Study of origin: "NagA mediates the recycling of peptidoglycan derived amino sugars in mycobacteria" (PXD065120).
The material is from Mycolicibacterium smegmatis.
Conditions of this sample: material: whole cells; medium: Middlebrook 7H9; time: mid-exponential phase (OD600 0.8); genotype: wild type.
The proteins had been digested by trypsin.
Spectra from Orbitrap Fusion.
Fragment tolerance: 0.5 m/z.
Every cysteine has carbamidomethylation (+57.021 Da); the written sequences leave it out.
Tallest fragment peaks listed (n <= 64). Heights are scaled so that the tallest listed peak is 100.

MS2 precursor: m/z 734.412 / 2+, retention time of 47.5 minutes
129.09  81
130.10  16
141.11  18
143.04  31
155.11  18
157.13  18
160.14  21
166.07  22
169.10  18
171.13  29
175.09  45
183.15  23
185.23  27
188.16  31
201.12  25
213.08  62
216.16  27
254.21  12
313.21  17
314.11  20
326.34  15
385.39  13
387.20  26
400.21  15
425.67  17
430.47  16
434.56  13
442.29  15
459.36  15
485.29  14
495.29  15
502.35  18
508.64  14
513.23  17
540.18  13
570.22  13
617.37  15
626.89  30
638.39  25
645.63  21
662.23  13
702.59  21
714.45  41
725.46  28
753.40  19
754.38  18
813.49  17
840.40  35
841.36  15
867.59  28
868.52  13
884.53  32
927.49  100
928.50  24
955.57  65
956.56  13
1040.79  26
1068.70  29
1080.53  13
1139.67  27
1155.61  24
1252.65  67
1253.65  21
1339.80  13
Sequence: KAEAIAAVPDDLVR
Confidence: high
Explained intensity: 31%
Bonds covered: 11 of 13
Residues the ladder does not order: A2-E3, L12-V13
Explained peaks:
157.13 y1-H2O
175.09 y1
183.15 b2-NH3
387.20 y3
400.21 b4
485.29 y4-NH3 or a5
495.29 b5-H2O
502.35 y4
513.23 b5
617.37 y5
638.39 b7-NH3
714.45 y6
725.46 prec-H2O^2
813.49 y7
884.53 y8
955.57 y9
956.56 y9 M+1
1068.70 y10
1139.67 y11
1339.80 y13